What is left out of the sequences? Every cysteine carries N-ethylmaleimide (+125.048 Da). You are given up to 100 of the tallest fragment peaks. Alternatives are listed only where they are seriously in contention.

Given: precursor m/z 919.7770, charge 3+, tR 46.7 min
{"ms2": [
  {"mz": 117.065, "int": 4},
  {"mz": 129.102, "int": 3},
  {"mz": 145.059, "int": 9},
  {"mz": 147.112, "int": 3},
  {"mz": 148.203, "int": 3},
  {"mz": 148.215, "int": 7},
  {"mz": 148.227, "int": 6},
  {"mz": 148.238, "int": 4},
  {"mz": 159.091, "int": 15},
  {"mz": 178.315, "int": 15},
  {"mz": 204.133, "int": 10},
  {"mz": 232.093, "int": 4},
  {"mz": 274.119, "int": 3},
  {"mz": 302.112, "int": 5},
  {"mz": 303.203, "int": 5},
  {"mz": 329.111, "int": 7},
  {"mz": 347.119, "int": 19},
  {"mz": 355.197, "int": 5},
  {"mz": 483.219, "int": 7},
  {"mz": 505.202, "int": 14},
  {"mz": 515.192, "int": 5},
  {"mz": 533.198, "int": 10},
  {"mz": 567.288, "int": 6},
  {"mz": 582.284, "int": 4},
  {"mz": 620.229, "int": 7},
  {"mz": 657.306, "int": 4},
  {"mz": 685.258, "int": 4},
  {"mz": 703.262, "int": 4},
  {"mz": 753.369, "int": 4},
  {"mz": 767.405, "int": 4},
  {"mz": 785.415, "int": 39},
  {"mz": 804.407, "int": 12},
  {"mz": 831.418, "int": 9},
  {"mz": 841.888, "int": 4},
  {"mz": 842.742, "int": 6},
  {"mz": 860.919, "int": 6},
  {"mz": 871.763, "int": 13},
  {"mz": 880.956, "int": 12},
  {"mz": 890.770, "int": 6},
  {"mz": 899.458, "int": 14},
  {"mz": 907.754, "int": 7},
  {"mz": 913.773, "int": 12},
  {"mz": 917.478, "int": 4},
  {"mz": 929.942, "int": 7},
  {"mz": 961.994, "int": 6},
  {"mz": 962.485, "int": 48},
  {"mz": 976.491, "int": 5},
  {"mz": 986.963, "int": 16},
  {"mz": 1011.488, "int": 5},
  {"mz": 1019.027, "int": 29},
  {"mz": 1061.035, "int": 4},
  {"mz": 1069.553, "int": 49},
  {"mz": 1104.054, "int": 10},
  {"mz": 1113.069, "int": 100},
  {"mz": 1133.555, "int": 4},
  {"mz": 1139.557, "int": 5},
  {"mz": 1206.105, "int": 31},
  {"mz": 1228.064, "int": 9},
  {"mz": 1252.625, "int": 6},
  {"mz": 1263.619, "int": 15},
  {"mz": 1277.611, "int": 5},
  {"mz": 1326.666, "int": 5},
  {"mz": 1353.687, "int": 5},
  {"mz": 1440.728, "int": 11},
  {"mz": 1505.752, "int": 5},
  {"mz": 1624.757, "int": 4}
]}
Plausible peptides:
1) SGSDWSTIYVRPTSSPHNPQQEVGK [0.99]
Modified residues: none; Molecular formula: C119H181N35O41; Mass error: -2.3 ppm; Intensity explained: 82%; Backbone bonds with an ion: 17 of 24; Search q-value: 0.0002
Interpreted peaks: {"a2": 117.065, "y1-H2O": 129.102, "b2": 145.059, "y1": 147.112, "imm(W)": 159.091, "y2": 204.133, "b3": 232.093, "int(WS)": 274.119, "int(DW)": 302.112, "y3": 303.203, "b4-H2O": 329.111, "b4": 347.119, "int(PQQE)": 483.219, "a5": 505.202, "b5-H2O": 515.192, "b5": 533.198, "y10 2+": 567.288, "int(PQQEV)": 582.284, "b6": 620.229, "b7-H2O": 703.262, "y14 2+": 753.369, "y7-H2O": 767.405, "y7": 785.415, "y15 2+": 831.418, "y23 3+": 871.763, "y16 2+": 880.956, "y24 3+": 890.770, "y8": 899.458, "precursor-H2O 3+": 913.773, "b17 2+": 929.942, "y17 2+": 962.485, "b18 2+": 986.963, "y18 2+": 1019.027, "y19-NH3 2+": 1061.035, "y19 2+": 1069.553, "y20-H2O 2+": 1104.054, "y20 2+": 1113.069, "y10": 1133.555, "y21 2+": 1206.105, "b22 2+": 1228.064, "y22 2+": 1263.619, "b23 2+": 1277.611, "y14": 1505.752, "b15": 1624.757}

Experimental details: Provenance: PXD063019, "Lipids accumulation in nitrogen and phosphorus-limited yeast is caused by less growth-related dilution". The study covers Yarrowia lipolytica and Rhodotorula toruloides. Conditions of this sample: strain: IFO0880; material: cells; method: label-free data-dependent acquisition, Orbitrap Fusion Lumos. Enzyme used for proteolysis: trypsin. The data were collected using HCD fragmentation.